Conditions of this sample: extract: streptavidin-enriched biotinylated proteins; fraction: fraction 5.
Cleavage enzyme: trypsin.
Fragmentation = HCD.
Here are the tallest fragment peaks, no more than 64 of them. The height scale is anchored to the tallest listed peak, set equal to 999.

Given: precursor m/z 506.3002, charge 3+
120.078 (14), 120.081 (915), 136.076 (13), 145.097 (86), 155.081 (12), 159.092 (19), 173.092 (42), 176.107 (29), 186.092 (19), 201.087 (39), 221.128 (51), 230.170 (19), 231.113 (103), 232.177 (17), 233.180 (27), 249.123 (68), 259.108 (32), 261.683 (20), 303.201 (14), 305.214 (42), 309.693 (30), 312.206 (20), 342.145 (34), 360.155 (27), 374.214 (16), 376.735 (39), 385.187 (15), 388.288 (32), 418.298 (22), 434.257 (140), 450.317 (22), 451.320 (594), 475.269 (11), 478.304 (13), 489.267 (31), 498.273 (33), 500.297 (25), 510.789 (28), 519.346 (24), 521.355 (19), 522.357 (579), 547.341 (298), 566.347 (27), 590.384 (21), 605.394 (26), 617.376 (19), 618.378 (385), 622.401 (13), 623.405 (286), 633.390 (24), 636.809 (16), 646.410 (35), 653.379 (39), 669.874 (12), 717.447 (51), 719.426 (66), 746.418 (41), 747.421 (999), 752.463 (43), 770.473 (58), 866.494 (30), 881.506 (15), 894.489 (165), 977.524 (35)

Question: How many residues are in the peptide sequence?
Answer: Number of residues: 8.

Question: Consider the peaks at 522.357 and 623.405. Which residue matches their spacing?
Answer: The gap is 101.048, which matches threonine (T), residue mass 101.048.

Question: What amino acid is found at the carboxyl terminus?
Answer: K (lysine).

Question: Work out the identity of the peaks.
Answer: 451.320 y1 | 522.357 y2 | 261.683 y2²⁺ | 623.405 y3 | 312.206 y3²⁺ | 770.473 y4 | 434.257 b1 | 547.341 b2 | 618.378 b3 | 747.421 b4 | 894.489 b5 | 605.394 y3-H2O | 303.201 y3-H2O²⁺ | 752.463 y4-H2O | 376.735 y4-H2O²⁺ | 881.506 y5-H2O | 977.524 b6-H2O | 519.346 a2 | 590.384 a3 | 719.426 a4 | 866.494 a5 | 500.297 parent-H2O³⁺ | 145.097 int. TA-CO | 155.081 int. TA-H2O | 173.092 int. TA | 201.087 int. AE | 221.128 int. FT-CO | 231.113 int. FT-H2O | 249.123 int. FT | 120.081 imm. F | 305.214 cleaved tag

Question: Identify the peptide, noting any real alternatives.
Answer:
1. (+304.21)-ELAEFTAK(+304.21) (almost certain)

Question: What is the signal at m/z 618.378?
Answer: The ion at m/z 618.378 is b3, corresponding to the first 3 residues (ELA), charge 1+.

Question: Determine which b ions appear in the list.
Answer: b1, b2, b3, b4 and b5.